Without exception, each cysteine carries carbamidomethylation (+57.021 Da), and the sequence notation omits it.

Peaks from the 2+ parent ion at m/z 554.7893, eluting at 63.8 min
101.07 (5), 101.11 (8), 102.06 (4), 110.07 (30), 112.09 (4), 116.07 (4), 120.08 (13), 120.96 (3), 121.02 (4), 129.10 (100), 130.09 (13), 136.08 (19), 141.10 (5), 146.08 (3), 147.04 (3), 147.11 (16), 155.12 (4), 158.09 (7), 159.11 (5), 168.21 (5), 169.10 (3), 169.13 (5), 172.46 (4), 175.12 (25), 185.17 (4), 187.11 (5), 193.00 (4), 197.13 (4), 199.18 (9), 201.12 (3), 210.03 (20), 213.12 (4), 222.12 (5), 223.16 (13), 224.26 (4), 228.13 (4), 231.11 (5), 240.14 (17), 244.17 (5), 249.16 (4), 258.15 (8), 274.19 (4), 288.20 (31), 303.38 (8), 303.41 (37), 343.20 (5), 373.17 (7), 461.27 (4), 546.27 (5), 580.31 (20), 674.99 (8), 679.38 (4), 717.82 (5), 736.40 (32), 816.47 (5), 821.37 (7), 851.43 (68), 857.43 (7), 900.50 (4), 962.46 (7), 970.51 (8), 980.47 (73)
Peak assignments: 175.12: y1 +R, 288.20: y2 +L, 580.31: y4 +YE, 679.38: y5 +V, 736.40: y6 +G, 851.43: y7 +D, 980.47: y8 +E, 258.15: b2 +KE, 373.17: b3 +D, 821.37: b7, 158.09: y1-NH3, 962.46: y8-H2O, 240.14: b2-H2O, 101.11: a1, 546.27: prec-NH3++, 102.06: E immonium, 112.09: R-NH3 immonium, 136.08: Y immonium
Best hit: KEDGVYELR (confidence 0.99)
Modified residues: none | Chemical formula: C48H77N13O17 | Theoretical neutral mass: 1107.5560 Da | Error: +7.2 ppm | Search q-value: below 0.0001

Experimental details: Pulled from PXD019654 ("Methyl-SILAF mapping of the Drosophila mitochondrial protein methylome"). This one is from Drosophila melanogaster. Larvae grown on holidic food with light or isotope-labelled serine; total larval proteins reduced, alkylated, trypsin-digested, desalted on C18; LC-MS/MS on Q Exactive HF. Proteins were proteolysed with trypsin. Fragmentation method: HCD.